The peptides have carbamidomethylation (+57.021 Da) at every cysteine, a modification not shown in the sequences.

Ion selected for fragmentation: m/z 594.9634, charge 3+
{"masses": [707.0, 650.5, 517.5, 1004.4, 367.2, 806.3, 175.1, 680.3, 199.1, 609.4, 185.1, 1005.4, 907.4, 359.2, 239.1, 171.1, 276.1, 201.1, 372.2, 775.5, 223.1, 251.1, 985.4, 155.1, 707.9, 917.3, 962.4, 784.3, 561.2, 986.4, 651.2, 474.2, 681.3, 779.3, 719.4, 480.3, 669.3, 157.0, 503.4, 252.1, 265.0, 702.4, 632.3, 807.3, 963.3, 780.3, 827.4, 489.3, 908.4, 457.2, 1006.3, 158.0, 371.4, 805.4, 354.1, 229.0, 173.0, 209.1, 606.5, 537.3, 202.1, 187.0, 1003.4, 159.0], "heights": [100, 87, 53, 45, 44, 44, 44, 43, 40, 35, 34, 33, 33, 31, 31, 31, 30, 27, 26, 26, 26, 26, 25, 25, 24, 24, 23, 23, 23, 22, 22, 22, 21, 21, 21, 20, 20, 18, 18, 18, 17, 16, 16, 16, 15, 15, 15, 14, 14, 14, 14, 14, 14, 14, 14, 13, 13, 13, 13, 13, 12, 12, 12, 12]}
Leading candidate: THQIEAVPTSSASDGFK(+8), high, 99%
Mods: a heavy SILAC label on K17; Chemical formula: C70[13C]6H119N19[15N]2O28; Calculated mass: 1781.8675 Da; Precursor error: +0.5 ppm; Matched intensity: 35%; Bonds covered: 13 of 16; Taxon: Homo sapiens; Order not fixed by the main ion series: T1-H2, I4-E5, G15-F16
Assignments: y1 = 155.1, y3 = 359.2, y4 = 474.2, y5 = 561.2, y6 = 632.3, y7 = 719.4, y8 = 806.3, y9 = 907.4, y10 = 1004.4, b2 = 239.1, b3 = 367.2, b5 = 609.4, b6 = 680.3, b7 = 779.3, b9²⁺ = 489.3, y4-NH3 = 457.2, b4 or b9-H2O²⁺ = 480.3, b6 iso1 = 681.3, y8 iso1 = 807.3, y9 iso1 = 908.4, y10 iso1 = 1005.4

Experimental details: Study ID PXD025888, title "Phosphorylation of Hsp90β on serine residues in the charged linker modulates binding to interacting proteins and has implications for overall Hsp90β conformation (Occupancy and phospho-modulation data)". Sampled organism(s): Homo sapiens. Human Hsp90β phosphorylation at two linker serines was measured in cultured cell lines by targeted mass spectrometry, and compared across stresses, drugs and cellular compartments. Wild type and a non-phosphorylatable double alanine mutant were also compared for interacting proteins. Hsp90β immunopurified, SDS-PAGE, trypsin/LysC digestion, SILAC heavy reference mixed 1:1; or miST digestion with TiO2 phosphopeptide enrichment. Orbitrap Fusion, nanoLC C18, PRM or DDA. The spectra were recorded on Orbitrap Fusion. Fragments were measured at unit resolution, so match them within 0.5 m/z.